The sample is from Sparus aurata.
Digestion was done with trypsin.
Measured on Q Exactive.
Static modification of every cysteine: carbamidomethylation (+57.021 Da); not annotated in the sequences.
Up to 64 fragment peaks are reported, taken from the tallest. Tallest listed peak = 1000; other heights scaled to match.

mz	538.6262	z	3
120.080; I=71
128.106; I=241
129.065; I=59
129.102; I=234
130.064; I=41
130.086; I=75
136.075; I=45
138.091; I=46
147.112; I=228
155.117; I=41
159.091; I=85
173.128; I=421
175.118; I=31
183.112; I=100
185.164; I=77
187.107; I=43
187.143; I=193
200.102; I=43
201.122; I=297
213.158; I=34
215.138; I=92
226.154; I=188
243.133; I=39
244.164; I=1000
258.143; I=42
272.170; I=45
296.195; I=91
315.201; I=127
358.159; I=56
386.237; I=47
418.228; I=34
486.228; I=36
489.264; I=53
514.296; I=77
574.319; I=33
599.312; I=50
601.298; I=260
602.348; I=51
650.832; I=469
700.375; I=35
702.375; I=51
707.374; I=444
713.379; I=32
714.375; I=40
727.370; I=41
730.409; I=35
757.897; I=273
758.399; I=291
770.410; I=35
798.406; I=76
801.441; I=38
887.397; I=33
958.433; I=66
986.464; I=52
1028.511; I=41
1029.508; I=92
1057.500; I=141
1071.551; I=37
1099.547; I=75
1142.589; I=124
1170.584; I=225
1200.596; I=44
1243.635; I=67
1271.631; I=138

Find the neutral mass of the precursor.
Result 1612.857 Da; calc: (m/z − 1.00728) × 3.

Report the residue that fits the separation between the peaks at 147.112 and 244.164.
The residue mass of proline (P) is 97.053, which matches the gap of 97.052.

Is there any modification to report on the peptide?
None to report.

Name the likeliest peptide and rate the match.
  VTIVSREEWGAAAPK (confident, 99%)

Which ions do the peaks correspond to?
y1	147.112
y2	244.164
y3	315.201
y4	386.237
y6	514.296
y7	700.375
y11^2	601.298
y12^2	650.832
y13^2	707.374
y14^2	757.897
b2	201.122
y1-H2O	129.102
y1-NH3	130.086
y2-H2O	226.154
b2-H2O	183.112
b3-H2O	296.195
a2	173.128
GA internal	129.065
IV-CO internal	185.164
VS internal	187.107
TI-CO internal	187.143
GAA internal	200.102
IV internal	213.158
TI internal	215.138
Imm-W	159.091
y14^2 iso1	758.399

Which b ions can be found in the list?
b2.